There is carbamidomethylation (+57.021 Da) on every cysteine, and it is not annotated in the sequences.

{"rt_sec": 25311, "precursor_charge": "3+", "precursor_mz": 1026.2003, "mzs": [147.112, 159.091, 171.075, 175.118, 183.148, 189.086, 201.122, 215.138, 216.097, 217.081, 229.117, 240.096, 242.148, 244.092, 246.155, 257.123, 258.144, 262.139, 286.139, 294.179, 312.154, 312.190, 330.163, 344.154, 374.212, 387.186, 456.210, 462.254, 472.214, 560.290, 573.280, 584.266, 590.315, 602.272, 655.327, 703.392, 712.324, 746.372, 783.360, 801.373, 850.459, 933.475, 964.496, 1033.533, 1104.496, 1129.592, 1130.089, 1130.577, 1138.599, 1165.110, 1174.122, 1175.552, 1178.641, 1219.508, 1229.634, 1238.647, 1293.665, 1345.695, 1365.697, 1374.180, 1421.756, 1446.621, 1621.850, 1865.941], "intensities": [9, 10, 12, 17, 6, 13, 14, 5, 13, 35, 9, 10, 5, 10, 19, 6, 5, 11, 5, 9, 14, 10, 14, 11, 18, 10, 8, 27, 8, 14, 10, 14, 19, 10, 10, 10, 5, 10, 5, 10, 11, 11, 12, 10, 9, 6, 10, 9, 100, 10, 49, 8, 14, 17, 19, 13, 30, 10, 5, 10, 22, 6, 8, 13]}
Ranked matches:
- TDLGSQQAPLTVEDSIKDTLNFIQSLDK, probability 90%
Modifications: none | Formula: C133H218N34O49 | Precursor mass error: +5.8 ppm | Bonds covered: 19 of 27 | Stretches of unproven order: T1-D2, S5-Q6, P9-L10, T11-V12, E13-D14, S15-I16, T19-L20, S25-L26
Fragment matches:
147.112	y1
189.086	a2
201.122	internal-TV
215.138	internal-LT
216.097	internal-SQ
217.081	b2
229.117	internal-DL
242.148	internal-IQ
257.123	internal-QQ
258.144	internal-LGS
262.139	y2
286.139	internal-DLG
294.179	internal-PLT-H2O
312.154	b3-H2O
312.190	internal-PLT
330.163	b3
344.154	internal-SQQ
387.186	b4
456.210	b5-H2O
462.254	y4
573.280	y5-NH3
584.266	b6-H2O
590.315	y5
602.272	b6
655.327	internal-PLTVED
703.392	y6
712.324	b7-H2O
783.360	b8-H2O
801.373	b8
850.459	y7
933.475	y16++
964.496	y8
1033.533	y18++
1129.592	y20-H2O++
1130.089	y20-NH3++
1138.599	y20++
1165.110	y21-H2O++
1174.122	y21++
1178.641	y10
1229.634	y22-NH3++
1293.665	y11
1345.695	y24++
1365.697	y25-NH3++
1421.756	y12
1621.850	y14
1865.941	y16

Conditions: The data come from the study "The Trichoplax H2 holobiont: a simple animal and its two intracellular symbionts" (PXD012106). Species: Trichoplax sp. H2. Conditions of this sample: material: whole animals. Digestion was done with trypsin. Mass spectrometer: Q Exactive. Fragmentation method: HCD.